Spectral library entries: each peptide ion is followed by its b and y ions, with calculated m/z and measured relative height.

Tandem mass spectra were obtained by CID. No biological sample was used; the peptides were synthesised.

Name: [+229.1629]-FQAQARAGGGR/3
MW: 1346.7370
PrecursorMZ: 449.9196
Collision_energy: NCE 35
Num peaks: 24
173.595 20 y4++
175.119 120 y1
209.114 20 y5++
232.140 20 y2
287.164 30 y6++
289.162 240 y3
322.683 140 y7++
346.183 470 y4
377.239 210 b1
386.712 50 y8++
417.220 959 y5
422.231 220 y9++
466.269 270 b6++
486.260 310 y10++
501.788 70 b7++
505.297 649 b2
530.298 110 b8++
558.809 190 b9++
573.322 250 y6
576.334 440 b3
587.320 999 b10++
644.359 30 y7
704.393 290 b4
775.430 110 b5

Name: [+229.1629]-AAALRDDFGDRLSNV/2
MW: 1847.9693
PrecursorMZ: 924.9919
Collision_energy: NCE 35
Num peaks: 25
301.207 20 b1
372.244 50 b2
443.282 70 b3
471.764 30 b7++
556.366 70 b4
573.809 30 b9++
588.346 450 y5
631.322 80 b10++
703.373 20 y6
709.373 80 b11++
712.467 80 b5
739.373 30 y13++
760.395 30 y7
765.915 30 b12++
774.892 30 y14++
809.431 100 b13++
827.494 519 b6
866.452 639 b14++
907.463 759 y8
942.521 999 b7
1022.490 410 y9
1089.589 20 b8
1137.517 80 y10
1146.610 20 b9
1261.637 549 b10

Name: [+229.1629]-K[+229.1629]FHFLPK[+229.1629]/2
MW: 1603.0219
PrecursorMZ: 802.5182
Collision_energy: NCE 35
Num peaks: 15
376.276 130 y1
473.328 999 y2
509.816 70 b4++
566.358 60 b5++
586.413 180 y3
587.428 290 b1
614.884 30 b6++
733.481 180 y4
734.497 200 b2
870.540 120 y5
871.555 250 b3
1017.608 200 y6
1018.624 390 b4
1131.708 799 b5
1228.761 20 b6

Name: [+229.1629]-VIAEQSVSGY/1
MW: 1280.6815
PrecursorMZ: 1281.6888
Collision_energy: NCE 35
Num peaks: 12
442.323 153 b2
512.235 10 y5
513.360 194 b3
642.402 408 b4
769.336 10 y7
770.461 550 b5
840.373 20 y8
857.493 703 b6
953.457 214 y9
956.561 693 b7
1043.593 805 b8
1100.615 999 b9